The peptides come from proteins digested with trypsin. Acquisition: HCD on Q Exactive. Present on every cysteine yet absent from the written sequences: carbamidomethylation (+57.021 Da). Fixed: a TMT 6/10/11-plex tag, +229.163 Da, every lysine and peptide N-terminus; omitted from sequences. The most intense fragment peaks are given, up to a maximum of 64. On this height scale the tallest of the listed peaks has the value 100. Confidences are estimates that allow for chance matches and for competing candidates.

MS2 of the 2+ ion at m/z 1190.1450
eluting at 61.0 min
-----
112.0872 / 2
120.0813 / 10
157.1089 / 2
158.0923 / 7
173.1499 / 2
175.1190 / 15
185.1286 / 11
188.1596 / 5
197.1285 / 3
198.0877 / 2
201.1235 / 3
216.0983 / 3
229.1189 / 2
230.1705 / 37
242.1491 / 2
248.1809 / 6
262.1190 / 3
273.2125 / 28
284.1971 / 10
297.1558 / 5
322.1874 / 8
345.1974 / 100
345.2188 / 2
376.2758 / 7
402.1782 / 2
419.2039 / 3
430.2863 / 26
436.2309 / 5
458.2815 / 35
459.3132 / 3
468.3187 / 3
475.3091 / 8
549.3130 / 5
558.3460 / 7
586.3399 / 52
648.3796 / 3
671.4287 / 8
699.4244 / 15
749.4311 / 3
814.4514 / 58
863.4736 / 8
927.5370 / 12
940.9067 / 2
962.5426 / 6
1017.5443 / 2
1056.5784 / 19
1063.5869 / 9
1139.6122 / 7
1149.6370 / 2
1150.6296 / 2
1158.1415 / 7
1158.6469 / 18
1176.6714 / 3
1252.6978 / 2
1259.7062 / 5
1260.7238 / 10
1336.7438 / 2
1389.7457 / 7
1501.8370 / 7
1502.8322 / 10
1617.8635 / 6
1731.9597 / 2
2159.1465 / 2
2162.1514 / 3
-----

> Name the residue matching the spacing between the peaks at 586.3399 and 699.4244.
Between the peaks lies a gap of 113.0845, matching leucine or isoleucine (L/I), for which the residue mass is 113.0841.

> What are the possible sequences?
DIQLDLEM(ox)ITVNTVINFR
Chance of being right: 0.99

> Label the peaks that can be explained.
175.1190 y(1), 322.1874 y(2), 436.2309 y(3), 549.3130 y(4), 648.3796 y(5), 749.4311 y(6), 863.4736 y(7), 962.5426 y(8), 1063.5869 y(9), 1176.6714 y(10), 345.1974 b(1), 458.2815 b(2), 586.3399 b(3), 699.4244 b(4), 814.4514 b(5), 927.5370 b(6), 1056.5784 b(7), 157.1089 y(1)-H2O, 158.0923 y(1)-NH3, 419.2039 y(3)-NH3, 1259.7062 y(11)-CH4SO, 1501.8370 y(13)-CH4SO, 1139.6122 b(8)-CH4SO, 1252.6978 b(9)-CH4SO, 430.2863 a(2), 558.3460 a(3), 671.4287 a(4), 1158.1415 parent-CH4SO 2+, 198.0877 int(NT-H2O), 201.1235 int(TV), 216.0983 int(NT), 229.1189 int(LD), 242.1491 int(IQ), 262.1190 int(NF), 112.0872 Imm-R-NH3, 120.0813 Imm-F, 230.1705 intact tag, 1158.6469 parent-CH4SO 2+ 13C, 1502.8322 y(13)-CH4SO 13C